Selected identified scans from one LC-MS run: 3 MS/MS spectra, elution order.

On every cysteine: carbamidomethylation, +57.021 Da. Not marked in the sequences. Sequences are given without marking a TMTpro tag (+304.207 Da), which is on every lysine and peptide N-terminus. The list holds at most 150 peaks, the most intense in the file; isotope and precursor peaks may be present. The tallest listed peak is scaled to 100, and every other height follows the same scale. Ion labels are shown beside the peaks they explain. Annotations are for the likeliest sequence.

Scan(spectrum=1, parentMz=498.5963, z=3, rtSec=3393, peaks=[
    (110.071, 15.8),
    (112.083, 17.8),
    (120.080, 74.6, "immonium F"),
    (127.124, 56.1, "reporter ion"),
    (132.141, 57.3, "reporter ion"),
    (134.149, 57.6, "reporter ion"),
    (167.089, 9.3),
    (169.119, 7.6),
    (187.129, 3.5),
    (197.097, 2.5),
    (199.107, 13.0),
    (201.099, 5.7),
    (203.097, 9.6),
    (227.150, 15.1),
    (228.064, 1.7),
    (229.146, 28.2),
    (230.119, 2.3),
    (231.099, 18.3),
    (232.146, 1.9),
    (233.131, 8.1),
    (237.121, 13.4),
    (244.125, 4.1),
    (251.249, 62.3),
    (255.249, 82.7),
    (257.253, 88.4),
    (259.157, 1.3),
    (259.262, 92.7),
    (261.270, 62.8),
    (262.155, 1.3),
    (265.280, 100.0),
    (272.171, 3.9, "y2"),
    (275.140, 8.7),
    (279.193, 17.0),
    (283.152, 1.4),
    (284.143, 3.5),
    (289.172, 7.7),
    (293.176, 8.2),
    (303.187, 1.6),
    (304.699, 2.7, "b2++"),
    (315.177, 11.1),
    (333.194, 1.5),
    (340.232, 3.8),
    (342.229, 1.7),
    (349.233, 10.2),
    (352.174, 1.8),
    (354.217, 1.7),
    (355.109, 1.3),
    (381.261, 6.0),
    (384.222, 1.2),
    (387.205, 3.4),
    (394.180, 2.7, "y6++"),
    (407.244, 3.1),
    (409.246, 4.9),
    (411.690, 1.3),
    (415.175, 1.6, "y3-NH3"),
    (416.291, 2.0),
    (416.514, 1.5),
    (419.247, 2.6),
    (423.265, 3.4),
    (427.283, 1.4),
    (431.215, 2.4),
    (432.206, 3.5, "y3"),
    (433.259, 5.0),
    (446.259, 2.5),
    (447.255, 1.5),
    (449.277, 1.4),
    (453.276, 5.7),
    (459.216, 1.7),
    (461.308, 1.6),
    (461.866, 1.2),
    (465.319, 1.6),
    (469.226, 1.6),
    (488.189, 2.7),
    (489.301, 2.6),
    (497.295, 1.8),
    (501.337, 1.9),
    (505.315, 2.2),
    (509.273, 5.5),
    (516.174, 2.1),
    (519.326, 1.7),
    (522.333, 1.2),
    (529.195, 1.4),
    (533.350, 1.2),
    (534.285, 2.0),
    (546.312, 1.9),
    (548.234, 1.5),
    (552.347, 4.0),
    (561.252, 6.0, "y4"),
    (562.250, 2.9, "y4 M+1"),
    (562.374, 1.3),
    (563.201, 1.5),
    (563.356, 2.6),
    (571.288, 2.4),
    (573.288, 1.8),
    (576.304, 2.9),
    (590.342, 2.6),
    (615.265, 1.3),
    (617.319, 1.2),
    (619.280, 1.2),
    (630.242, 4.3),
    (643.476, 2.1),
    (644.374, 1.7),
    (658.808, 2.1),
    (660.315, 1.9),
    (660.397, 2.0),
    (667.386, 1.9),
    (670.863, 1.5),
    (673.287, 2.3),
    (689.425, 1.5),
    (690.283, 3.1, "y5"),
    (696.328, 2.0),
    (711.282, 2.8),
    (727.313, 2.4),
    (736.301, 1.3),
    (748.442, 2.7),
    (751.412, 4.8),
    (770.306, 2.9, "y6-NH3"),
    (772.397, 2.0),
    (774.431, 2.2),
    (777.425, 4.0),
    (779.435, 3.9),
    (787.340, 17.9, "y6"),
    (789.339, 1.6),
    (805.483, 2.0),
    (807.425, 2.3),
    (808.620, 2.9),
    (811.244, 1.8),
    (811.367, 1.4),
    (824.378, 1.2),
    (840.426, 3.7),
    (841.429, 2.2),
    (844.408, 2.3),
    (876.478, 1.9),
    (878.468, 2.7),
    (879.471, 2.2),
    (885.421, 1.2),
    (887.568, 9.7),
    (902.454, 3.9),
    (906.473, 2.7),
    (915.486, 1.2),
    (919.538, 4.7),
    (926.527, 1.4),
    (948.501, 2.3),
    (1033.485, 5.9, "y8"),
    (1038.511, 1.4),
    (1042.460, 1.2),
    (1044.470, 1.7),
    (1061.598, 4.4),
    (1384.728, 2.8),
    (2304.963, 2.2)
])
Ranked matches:
1) RFVPEECPR (highly likely, 90%)
Precursor error: -7.4 ppm
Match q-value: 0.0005
Species: Cricetulus griseus

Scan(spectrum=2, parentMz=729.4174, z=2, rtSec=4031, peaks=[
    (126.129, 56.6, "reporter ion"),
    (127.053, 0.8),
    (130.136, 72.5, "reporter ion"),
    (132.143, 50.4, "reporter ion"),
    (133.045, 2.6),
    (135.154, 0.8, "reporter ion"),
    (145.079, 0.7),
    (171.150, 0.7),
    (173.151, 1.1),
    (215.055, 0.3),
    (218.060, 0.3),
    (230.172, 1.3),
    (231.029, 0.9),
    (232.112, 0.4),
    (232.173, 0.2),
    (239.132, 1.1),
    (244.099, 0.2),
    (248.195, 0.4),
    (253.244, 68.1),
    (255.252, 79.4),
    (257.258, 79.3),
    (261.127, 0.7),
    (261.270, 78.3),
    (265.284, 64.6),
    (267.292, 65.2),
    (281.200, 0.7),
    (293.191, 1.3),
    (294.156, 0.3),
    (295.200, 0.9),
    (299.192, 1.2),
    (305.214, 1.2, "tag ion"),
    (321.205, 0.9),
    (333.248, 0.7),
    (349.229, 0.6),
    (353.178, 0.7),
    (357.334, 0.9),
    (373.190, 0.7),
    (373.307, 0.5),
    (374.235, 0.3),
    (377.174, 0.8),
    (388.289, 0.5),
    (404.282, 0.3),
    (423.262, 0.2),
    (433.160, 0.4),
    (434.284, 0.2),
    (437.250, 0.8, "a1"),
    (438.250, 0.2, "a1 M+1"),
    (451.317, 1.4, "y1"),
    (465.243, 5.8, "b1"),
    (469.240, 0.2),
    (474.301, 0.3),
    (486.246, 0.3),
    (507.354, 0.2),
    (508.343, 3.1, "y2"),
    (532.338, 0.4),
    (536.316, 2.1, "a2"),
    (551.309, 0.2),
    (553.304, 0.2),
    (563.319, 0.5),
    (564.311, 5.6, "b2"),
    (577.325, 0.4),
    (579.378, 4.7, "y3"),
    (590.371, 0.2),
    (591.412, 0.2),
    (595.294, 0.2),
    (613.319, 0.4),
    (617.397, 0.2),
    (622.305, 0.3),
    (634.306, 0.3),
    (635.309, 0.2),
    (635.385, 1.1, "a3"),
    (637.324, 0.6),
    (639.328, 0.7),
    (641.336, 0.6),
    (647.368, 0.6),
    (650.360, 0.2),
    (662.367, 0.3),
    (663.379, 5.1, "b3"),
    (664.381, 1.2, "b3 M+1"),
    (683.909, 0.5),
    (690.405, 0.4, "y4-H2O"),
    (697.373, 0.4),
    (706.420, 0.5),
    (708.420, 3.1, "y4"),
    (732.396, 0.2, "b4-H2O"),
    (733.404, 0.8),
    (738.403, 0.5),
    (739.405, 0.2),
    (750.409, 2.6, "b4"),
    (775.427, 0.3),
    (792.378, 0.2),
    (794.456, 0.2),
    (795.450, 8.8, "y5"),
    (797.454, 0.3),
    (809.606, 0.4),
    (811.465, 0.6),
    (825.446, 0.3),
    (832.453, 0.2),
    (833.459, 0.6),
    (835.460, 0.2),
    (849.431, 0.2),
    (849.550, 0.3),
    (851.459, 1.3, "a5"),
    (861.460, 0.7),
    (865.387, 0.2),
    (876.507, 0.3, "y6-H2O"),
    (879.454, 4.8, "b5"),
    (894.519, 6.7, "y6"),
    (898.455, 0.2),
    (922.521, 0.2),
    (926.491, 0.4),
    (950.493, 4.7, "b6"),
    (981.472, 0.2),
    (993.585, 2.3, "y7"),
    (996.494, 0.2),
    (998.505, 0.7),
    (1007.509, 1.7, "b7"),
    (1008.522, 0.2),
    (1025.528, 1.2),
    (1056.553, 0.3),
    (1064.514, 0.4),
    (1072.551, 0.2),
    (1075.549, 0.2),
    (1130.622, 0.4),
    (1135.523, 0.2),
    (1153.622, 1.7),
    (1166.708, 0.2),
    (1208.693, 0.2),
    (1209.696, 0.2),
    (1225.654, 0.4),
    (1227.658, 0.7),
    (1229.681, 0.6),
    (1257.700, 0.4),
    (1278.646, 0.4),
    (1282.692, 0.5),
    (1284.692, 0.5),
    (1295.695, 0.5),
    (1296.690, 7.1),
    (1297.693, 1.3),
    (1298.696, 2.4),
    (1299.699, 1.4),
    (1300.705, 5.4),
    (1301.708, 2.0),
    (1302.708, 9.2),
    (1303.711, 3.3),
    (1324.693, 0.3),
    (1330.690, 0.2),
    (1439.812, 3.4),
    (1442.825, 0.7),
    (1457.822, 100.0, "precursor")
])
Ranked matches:
1) CVVSEAGK (highly likely, 90%)
Precursor error: -0.2 ppm
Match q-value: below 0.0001
Further peaks fit a co-eluting peptide: VQDQMTK, 2+, precursor 729.41. Ions: b2 532.338, b3 647.368, b4 775.427, y4 811.465, y5 926.491

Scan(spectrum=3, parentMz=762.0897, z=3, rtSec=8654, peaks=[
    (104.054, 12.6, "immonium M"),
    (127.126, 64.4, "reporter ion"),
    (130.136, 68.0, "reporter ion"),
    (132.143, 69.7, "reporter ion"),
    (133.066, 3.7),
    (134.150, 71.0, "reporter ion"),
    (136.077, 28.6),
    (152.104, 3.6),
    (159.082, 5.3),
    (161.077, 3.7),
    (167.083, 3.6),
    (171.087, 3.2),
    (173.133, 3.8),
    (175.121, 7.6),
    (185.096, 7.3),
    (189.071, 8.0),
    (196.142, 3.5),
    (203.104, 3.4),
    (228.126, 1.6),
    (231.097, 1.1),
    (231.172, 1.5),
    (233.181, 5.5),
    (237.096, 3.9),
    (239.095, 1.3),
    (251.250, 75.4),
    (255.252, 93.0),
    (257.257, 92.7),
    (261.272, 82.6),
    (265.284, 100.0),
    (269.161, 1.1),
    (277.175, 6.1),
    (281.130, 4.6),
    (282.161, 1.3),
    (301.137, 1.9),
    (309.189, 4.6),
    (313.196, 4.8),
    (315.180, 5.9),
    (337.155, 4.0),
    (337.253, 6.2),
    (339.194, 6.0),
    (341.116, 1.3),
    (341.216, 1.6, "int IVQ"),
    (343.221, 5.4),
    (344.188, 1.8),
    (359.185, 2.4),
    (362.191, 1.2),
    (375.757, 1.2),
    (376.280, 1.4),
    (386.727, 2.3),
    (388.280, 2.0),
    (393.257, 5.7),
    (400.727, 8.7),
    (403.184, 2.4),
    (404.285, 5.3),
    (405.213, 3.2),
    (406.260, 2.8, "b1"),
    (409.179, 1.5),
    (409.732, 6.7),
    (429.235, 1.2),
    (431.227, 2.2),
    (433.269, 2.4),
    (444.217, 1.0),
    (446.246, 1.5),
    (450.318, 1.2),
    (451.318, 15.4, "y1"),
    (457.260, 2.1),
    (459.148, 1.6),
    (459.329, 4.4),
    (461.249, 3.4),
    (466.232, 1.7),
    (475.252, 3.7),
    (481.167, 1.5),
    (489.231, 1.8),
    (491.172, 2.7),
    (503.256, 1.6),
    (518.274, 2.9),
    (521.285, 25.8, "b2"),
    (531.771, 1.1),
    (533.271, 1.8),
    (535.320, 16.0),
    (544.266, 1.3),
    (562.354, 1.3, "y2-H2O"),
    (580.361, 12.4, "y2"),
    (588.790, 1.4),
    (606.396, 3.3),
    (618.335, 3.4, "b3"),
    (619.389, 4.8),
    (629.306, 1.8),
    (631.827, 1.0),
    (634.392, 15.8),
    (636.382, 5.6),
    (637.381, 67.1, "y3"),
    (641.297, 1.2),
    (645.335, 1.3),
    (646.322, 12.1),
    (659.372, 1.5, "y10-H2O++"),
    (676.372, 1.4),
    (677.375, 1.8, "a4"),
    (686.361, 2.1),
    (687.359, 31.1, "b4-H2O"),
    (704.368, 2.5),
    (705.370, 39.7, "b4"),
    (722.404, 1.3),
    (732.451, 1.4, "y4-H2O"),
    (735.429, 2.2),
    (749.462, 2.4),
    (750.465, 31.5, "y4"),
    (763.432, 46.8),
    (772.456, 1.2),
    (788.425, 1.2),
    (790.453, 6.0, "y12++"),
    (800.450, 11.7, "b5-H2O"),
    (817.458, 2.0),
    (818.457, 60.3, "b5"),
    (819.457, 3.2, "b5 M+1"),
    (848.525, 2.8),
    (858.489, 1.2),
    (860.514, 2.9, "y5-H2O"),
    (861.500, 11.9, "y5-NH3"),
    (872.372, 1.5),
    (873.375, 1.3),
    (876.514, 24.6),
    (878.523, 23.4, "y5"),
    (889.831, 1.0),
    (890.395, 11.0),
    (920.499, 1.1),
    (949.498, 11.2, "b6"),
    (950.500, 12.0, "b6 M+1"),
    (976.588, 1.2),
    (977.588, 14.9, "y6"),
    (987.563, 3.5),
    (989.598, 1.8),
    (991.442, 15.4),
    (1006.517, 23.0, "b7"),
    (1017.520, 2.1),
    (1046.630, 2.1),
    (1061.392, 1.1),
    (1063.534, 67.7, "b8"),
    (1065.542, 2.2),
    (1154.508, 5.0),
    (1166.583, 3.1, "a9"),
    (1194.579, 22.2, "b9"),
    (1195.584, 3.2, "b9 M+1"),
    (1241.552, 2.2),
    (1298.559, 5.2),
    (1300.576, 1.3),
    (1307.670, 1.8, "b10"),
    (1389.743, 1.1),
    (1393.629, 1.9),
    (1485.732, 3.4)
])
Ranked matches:
1) TDPSIMGGMIVQIGEK (almost certain, 99%)
Precursor error: +0.4 ppm
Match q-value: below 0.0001
Further peaks fit a co-eluting peptide: VMVELLGSYTEDNASQAR, 3+, precursor 763.06. Ions: b2 535.320, b3 634.392, y6 646.322, b4 763.432, b5 876.514, y8 890.395, b6 989.598, y9 991.442, y10 1154.508, y12 1298.559

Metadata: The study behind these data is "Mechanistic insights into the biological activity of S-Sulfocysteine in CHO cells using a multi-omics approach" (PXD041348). Species sampled: Cricetulus griseus. Experimental condition: run type: fraction series; strain: CHO-K1 GS; material: cells; extract: tryptic peptides, high pH reversed-phase fraction; fraction: fraction 3. Protease used: trypsin. MS used: timsTOF Pro.